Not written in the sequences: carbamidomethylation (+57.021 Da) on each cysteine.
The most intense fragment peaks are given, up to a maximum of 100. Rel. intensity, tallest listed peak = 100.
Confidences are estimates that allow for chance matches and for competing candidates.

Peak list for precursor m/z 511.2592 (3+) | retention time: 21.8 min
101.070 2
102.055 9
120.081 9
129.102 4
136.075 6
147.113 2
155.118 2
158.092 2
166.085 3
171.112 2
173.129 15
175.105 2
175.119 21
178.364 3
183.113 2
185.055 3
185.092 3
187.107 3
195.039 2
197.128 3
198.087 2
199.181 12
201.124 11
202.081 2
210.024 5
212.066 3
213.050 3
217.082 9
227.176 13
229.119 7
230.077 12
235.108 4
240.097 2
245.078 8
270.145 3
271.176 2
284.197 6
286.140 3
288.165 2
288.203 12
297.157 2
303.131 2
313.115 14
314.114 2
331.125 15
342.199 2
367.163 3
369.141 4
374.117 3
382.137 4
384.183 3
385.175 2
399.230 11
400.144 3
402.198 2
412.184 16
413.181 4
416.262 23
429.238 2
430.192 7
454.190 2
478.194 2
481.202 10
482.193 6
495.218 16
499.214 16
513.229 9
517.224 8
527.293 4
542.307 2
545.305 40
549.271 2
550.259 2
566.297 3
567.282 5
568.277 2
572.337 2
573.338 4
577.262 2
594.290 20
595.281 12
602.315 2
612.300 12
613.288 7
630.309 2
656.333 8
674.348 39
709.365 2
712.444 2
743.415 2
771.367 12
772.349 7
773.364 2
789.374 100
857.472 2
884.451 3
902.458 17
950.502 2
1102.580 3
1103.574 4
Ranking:
  DNTVSIIDEEQLR, 99%
Modified residues: none
Theoretical neutral mass: 1530.7526 Da
Matched intensity: 69%
Cleavages seen: 11 of 12
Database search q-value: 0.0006
Species: Homo sapiens
Observed mass: 1530.756 Da
Order taken from the database: D1-N2
Annotated peaks:
  101.07 Q immonium
  102.06 E immonium
  158.09 y1-17
  173.13 int. TV-28
  175.12 y1
  183.11 int. TV-18
  187.11 int. VS
  199.18 int. II-28
  201.12 int. TV
  202.08 a2
  212.07 b2-18
  213.05 b2-17
  217.08 int. DE-28
  227.18 int. II
  229.12 int. ID
  230.08 b2
  245.08 int. DE
  271.18 y2-17
  288.20 y2
  303.13 a3
  313.12 b3-18
  331.13 b3
  374.12 int. DEE
  402.20 a4
  412.18 b4-18
  416.26 y3
  429.24 int. SIID
  430.19 b4
  499.21 b5-18
  517.22 b5
  527.29 y4-18
  545.31 y4
  602.32 a6
  612.30 b6-18
  613.29 b6-17
  630.31 b6
  656.33 y5-18
  674.35 y5
  771.37 y6-18
  772.35 y6-17
  789.37 y6
  884.45 y7-18
  902.46 y7
  1102.58 y9

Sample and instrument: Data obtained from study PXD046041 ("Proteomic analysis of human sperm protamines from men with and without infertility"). The material is from Homo sapiens. Sample conditions: material: sperm; extract: acid-extracted protamines, gel bands of protamine 1 and 2. Cleavage enzyme: trypsin. Measurements were performed with Orbitrap Fusion Lumos as the instrument.